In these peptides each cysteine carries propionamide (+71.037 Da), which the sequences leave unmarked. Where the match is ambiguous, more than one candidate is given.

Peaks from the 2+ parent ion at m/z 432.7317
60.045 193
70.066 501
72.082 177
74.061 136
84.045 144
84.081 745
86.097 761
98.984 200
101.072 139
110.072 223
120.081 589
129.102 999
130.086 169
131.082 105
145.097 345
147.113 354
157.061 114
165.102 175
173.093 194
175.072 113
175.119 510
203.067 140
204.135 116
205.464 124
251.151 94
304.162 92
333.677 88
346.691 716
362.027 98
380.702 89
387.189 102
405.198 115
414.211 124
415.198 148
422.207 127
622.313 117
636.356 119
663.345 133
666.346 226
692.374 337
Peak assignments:
m/z 175.119: y1
m/z 304.162: y2
m/z 692.374: y5
m/z 346.691: y5^2
m/z 173.093: b2
m/z 415.198: b4-H2O
m/z 74.061: a1
m/z 145.097: a2
m/z 70.066: immonium P
m/z 84.045: immonium E-H2O
m/z 84.081: immonium K-NH3
Candidate: TAPYKER - 0.85
Modifications: none | Formula: C38H61N11O12 | Calculated monoisotopic mass: 863.4501 Da | Precursor mass error: -1.5 ppm | Matched intensity: 39% | Bond coverage: 3 of 6 | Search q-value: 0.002 | Source protein: Regulation of nuclear pre-mRNA domain-containing protein 2 (RPRD2, Q5VT52) | Location: 1164-1170 | Species: Homo sapiens | Residues the ladder does not order: T1-A2, P3-K5

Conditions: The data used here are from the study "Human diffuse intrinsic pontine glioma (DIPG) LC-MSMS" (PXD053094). This one is from Homo sapiens. Experimental condition: material: anti-Flag immunoprecipitate from whole-cell lysate; extract: Flag affinity pull-down, SDS-PAGE gel bands. Proteins were subjected to digestion with trypsin. Fragment spectra were generated by HCD and measured on Q Exactive HF.